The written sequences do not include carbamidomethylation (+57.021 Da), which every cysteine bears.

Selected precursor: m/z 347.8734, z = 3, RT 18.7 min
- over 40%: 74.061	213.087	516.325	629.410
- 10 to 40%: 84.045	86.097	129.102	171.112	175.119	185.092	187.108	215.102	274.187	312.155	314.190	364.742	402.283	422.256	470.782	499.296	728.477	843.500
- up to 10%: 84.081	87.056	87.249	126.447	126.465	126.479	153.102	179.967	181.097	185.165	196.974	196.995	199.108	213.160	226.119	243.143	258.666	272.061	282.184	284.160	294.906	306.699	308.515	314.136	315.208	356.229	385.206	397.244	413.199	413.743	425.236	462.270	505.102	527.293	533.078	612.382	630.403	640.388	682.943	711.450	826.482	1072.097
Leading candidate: TPDVLNKVR (high, 99%)
Elemental formula: C45H80N14O14; Calculated mass: 1040.5978 Da; Mass error: +0.5 ppm; Share of listed intensity explained: 89%; Cleavages seen: 8 of 8; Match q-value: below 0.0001; Protein: STI1 domain-containing protein (SMACR_01394, A0A8S8ZUE7); Protein's organism: Sordaria macrospora; Neutral mass: 1040.598 Da
What each peak is:
* 175.119 = y1
* 274.187 = y2
* 402.283 = y3
* 516.325 = y4
* 258.666 = y4 2+
* 629.410 = y5
* 315.208 = y5 2+
* 728.477 = y6
* 364.742 = y6 2+
* 843.500 = y7
* 422.256 = y7 2+
* 470.782 = y8 2+
* 314.190 = y8 3+
* 199.108 = b2
* 314.136 = b3
* 413.199 = b4
* 499.296 = y4-NH3
* 612.382 = y5-NH3
* 306.699 = y5-NH3 2+
* 711.450 = y6-NH3
* 356.229 = y6-NH3 2+
* 826.482 = y7-NH3
* 413.743 = y7-NH3 2+
* 462.270 = y8-NH3 2+
* 181.097 = b2-H2O
* 74.061 = a1
* 171.112 = a2
* 385.206 = a4
* 185.092 = int(PD-CO)
* 185.165 = int(VL-CO)
* 187.108 = int(DV-CO)
* 213.087 = int(PD)
* 213.160 = int(VL)
* 215.102 = int(DV)
* 243.143 = int(NK)
* 312.155 = int(PDV)
* 425.236 = int(PDVL)
* 84.081 = immonium K-NH3
* 86.097 = immonium L/I
* 87.056 = immonium N

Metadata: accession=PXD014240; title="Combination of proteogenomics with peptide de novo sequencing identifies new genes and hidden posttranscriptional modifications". Sampled organism(s): Sordaria macrospora. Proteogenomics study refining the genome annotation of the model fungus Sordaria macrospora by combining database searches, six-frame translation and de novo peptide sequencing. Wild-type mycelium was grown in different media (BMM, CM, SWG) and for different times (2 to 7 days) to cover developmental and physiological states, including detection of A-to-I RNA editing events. The sample: strain: R19027 (wild type); genotype: wild type; genome: PRJNA391581; material: mycelium; time: 7 days; medium: BMM liquid medium; method: trypsin digestion, pH 8. Protease used: trypsin.